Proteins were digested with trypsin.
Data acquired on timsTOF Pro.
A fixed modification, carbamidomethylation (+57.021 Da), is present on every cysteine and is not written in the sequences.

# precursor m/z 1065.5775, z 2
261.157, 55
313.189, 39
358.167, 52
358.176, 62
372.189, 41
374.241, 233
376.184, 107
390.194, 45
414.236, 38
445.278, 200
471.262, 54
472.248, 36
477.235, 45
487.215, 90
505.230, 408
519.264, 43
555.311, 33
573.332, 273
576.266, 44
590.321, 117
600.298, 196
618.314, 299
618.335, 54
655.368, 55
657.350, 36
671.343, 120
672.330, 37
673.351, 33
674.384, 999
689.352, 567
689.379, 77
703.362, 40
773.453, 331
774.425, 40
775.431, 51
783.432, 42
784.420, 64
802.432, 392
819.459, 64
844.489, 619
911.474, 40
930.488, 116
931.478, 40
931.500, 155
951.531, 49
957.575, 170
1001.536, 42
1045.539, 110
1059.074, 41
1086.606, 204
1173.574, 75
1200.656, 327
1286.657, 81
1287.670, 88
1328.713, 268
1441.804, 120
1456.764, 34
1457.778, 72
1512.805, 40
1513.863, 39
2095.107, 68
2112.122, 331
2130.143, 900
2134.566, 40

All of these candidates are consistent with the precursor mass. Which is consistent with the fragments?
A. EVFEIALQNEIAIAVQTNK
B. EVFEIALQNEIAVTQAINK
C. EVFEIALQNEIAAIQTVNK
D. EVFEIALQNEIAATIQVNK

B, peptide EVFEIALQNEIAVTQAINK.

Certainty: very high, 99%
What each peak is:
y2 261.157
internal ALQ 313.189
b3-H2O 358.176
y3 374.241
b3 376.184
internal TQAI 414.236
y4 445.278
a4 477.235
b4-H2O 487.215
b4 505.230
y5 573.332
a5 590.321
b5-H2O 600.298
b5 618.314
y6-NH3 657.350
b6-H2O 671.343
y6 674.384
b6 689.352
y7 773.453
b7-H2O 784.420
b7 802.432
y8 844.489
b8 930.488
y17^2 951.531
y9 957.575
y10 1086.606
b10 1173.574
y11 1200.656
b11 1286.657
b11 isotope 1287.670
y12 1328.713
y13 1441.804
b13 1456.764
precursor 2130.143